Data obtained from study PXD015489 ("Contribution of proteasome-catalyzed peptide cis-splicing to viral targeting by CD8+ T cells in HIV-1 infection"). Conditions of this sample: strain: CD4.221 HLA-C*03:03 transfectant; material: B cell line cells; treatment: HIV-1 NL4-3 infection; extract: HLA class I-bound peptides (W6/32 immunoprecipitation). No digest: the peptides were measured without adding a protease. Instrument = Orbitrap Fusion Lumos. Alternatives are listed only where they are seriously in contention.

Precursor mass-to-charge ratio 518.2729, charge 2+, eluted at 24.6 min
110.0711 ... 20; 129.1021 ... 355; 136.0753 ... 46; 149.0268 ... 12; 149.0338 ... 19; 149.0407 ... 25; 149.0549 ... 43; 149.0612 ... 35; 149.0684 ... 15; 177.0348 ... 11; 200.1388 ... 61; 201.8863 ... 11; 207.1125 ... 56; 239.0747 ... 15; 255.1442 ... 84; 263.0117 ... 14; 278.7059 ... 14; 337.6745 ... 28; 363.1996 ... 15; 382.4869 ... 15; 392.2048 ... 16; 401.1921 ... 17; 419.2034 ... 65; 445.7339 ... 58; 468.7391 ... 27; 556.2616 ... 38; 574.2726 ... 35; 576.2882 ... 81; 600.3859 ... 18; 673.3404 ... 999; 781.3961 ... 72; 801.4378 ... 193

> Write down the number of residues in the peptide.
Residue count: 9.

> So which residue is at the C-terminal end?
Valine [V].

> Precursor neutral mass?
Result 1034.531 Da; calc: (m/z − 1.00728) × 2.

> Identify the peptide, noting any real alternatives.
YAKPPSHHV
ID confidence: 99%
Other possibilities: n/a

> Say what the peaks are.
255.1442 -> y2 +HV, 392.2048 -> y3 +H, 576.2882 -> y5 +PS, 673.3404 -> y6 +P, 801.4378 -> y7 +K, 363.1996 -> b3 +YAK, 781.3961 -> b7, 207.1125 -> a2, 200.1388 -> internal AK, 419.2034 -> internal PPSH, 556.2616 -> internal PPSHH, 110.0711 -> H immonium, 136.0753 -> Y immonium